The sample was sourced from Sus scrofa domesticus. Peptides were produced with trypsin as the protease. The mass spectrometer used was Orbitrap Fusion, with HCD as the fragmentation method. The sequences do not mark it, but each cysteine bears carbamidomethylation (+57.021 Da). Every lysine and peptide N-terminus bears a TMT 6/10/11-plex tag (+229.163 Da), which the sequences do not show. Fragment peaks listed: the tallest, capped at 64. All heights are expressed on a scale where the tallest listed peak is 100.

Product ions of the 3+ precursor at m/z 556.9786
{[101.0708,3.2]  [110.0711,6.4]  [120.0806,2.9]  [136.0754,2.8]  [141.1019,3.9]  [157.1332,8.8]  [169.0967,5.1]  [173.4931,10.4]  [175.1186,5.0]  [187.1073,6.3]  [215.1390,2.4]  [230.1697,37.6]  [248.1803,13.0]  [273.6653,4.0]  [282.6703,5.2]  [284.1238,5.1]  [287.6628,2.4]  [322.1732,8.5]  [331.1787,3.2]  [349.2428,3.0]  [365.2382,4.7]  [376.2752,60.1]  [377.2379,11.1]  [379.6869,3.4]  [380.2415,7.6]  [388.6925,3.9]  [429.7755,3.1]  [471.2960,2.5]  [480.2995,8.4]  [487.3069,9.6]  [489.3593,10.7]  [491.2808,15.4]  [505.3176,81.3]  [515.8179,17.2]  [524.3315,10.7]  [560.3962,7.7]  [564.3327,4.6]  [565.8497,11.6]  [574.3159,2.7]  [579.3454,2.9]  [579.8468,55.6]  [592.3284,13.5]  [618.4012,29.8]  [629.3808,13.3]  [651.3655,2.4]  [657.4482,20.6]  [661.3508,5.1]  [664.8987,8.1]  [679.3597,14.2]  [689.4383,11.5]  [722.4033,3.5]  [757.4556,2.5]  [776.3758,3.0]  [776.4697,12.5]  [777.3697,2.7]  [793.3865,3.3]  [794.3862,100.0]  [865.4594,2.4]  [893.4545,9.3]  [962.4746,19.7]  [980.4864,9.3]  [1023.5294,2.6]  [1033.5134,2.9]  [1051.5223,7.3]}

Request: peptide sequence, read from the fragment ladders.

A neutral mass of 1667.914 Da follows from the precursor at m/z 556.9786 with charge 3+.

y series, reading in from the C-terminus, initial value water plus a proton (19.018):
y1 376.2752: +357.2574 = K(+229.16)
y2 505.3176: +129.0424 = E
y3 618.4012: +113.0836 = L/I
y4 689.4383: +71.0371 = A
y5 776.4697: +87.0314 = S
Step from the last y ion to MH+: 892.45 = an unread stretch

Stepping through the b ions from the N-terminus, beginning from a proton (1.007):
b1 377.2379: +376.2306 = F with the terminal +229.16
b2 491.2808: +114.0429 = N
b3 592.3284: +101.0476 = T
b4 679.3597: +87.0313 = S
b5 794.3862: +115.0265 = D
b6 893.4545: +99.0683 = V
b7 980.4864: +87.0319 = S
b8 1051.5223: +71.0359 = A
Taking water and the last b ion from MH+ leaves 599.39 = an unread stretch

FNTSDVSAIEK matches; calculated mass 1667.914 Da. The mass differences alone cannot distinguish L from I.

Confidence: 0.99
Peak assignments: 120.0806 (F immonium), 169.0967 (VS-18 internal), 187.1073 (VS internal), 230.1697 (intact tag), 349.2428 (a1), 376.2752 (y1), 377.2379 (b1), 487.3069 (y2-18), 491.2808 (b2), 505.3176 (y2), 564.3327 (a3), 574.3159 (b3-18), 592.3284 (b3), 618.4012 (y3), 651.3655 (a4), 661.3508 (b4-18), 679.3597 (b4), 689.4383 (y4), 776.3758 (b5-18), 776.4697 (y5), 794.3862 (b5), 865.4594 (a6), 893.4545 (b6), 962.4746 (b7-18), 980.4864 (b7), 1023.5294 (a8), 1033.5134 (b8-18), 1051.5223 (b8)